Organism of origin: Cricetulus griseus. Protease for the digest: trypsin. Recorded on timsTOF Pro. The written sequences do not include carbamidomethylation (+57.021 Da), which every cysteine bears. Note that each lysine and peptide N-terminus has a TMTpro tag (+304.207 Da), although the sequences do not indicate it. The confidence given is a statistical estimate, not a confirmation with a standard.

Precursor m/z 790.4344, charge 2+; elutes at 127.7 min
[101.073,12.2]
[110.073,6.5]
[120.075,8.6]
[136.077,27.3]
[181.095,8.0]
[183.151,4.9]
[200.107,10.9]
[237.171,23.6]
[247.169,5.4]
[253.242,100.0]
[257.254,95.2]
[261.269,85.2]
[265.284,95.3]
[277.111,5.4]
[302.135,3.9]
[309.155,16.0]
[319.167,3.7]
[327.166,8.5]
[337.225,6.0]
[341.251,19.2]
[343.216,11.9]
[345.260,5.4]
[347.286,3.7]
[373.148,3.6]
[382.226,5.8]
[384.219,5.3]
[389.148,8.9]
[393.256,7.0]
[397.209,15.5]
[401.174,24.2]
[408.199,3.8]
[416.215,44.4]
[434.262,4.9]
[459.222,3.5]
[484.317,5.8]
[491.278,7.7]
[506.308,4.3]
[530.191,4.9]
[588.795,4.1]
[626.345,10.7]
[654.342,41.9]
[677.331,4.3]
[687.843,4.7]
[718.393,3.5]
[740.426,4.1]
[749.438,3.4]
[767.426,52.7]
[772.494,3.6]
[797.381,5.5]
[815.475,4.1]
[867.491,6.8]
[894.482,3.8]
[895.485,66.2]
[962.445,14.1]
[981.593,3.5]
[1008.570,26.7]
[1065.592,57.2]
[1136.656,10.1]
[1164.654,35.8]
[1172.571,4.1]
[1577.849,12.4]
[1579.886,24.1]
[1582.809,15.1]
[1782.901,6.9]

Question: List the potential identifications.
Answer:
- EGYLQIGVPTQA - confident, 99%

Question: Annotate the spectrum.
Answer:
- 136.077: Imm-Y
- 302.135: y3-NH3
- 309.155: int(PTQ-H2O)
- 327.166: int(PTQ)
- 416.215: y4
- 434.262: b1
- 491.278: b2
- 626.345: a3
- 654.342: b3
- 767.426: b4
- 867.491: a5
- 895.485: b5
- 1008.570: b6
- 1065.592: b7
- 1164.654: b8

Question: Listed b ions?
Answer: b1, b2, b3, b4, b5, b6, b7 and b8.

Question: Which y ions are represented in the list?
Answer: y4.

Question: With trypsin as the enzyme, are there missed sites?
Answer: No site was missed.